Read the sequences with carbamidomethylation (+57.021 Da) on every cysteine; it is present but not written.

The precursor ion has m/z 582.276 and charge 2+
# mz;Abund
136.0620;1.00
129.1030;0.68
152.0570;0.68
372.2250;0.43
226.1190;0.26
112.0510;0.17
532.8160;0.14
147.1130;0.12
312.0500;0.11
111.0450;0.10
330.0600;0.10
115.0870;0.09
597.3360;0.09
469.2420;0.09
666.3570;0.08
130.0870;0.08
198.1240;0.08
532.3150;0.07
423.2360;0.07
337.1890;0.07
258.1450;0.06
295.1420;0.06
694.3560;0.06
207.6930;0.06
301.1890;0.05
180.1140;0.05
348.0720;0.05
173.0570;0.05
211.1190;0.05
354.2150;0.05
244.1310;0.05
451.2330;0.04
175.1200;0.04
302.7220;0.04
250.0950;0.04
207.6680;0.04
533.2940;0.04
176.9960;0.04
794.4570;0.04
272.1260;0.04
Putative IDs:
1. DGVKS[Phospho]PQPQK, 99%
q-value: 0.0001; Measured neutral mass: 1162.537 Da
What each peak is: 147.1130 y1 | 372.2250 y3 | 597.3360 y5 | 173.0570 b2 | 272.1260 b3 | 129.1030 y1-H2O | 130.0870 y1-NH3 | 258.1450 y2-NH3 | 354.2150 y3-H2O | 666.3570 y6-H3PO4 | 794.4570 y7-H3PO4 | 469.2420 b5-H3PO4 | 694.3560 b7-H3PO4 | 244.1310 a3 | 533.2940 p-H3PO4++ | 451.2330 int. PQPQ

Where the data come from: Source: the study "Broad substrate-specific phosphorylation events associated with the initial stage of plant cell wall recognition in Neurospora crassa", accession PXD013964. Origin (species): Neurospora crassa. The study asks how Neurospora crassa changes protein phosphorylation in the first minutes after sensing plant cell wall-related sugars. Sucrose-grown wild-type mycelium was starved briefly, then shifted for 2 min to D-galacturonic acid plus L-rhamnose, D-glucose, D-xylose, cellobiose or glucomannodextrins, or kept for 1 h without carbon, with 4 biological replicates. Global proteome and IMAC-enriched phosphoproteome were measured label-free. Mycelia lysed, reduced, alkylated, trypsin digested, C18 desalted; 200 µg peptides enriched for phosphopeptides by Fe3+-NTA IMAC; label-free LC-MS/MS on Q Exactive (HF) for global and phospho-proteome. Conditions of this sample: strain: FGSC 2489; genotype: wild type; medium: Vogel's salts, pre-grown on 2% sucrose; treatment: D-xylose; dose: 2 mM; time: 2 minute; extract: IMAC phosphopeptide enrichment. Proteolysis was carried out with trypsin.